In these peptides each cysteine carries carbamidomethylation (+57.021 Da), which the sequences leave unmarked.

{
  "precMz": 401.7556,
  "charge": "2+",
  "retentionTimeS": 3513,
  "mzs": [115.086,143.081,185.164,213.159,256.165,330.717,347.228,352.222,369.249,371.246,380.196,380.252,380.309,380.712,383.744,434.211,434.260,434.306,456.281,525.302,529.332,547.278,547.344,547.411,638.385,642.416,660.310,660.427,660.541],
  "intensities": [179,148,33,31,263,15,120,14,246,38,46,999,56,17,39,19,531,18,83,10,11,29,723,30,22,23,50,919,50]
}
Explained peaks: 347.228 (y3), 434.260 (y4), 547.344 (y5), 660.427 (y6), 330.717 (y6 2+), 143.081 (b1), 256.165 (b2), 369.249 (b3), 456.281 (b4), 529.332 (y5-H2O), 642.416 (y6-H2O), 525.302 (b5-H2O), 638.385 (b6-H2O), 115.086 (a1)
Peptide: (carb)-VLLSSLK
Match confidence: highly likely, 85%
Modifications: carbamylation on the N-terminus; Calculated mass: 801.4960 Da; Precursor error: +0.8 ppm; Share of listed intensity explained: 69%

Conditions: Species: Mus musculus. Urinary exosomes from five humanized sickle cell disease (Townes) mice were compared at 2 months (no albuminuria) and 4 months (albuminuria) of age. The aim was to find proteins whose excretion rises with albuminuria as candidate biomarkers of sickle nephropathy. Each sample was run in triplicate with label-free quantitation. Sample conditions: genotype: humanized sickle cell disease (Townes); material: urinary exosomes. Peptides were generated by digestion with trypsin. MS instrument: LTQ Orbitrap | fragmentation: CID.